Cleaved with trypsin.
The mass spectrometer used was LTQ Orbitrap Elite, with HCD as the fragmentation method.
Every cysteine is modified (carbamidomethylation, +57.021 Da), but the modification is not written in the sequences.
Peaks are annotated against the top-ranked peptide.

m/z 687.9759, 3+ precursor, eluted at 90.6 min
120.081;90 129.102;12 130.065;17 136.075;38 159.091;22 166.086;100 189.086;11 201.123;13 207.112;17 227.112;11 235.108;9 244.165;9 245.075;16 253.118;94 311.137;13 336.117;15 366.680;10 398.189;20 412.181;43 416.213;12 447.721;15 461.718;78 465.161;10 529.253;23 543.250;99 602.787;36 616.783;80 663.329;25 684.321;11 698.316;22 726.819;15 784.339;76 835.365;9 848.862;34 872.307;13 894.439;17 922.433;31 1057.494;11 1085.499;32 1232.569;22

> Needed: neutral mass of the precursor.
2060.906 Da, obtained as 3 × (m/z − 1.00728).

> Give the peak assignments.
166.086	y1
543.250	b9++
253.118	y2
120.081	immonium F
616.783	b10++
461.718	b8++
784.339	b13++
412.181	b7++
136.075	immonium Y
848.862	b14++
1085.499	b9
922.433	b8
663.329	b6
698.316	b11++
1232.569	b10
894.439	a8
245.075	internal DE
726.819	b12++
336.117	internal YGD
201.123	internal IS
311.137	internal YF
227.112	b2-NH3
1057.494	a9
465.161	internal YGDE
235.108	y2-H2O

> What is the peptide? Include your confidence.
SRPANHCVYFYGDEISF (prob. 99%)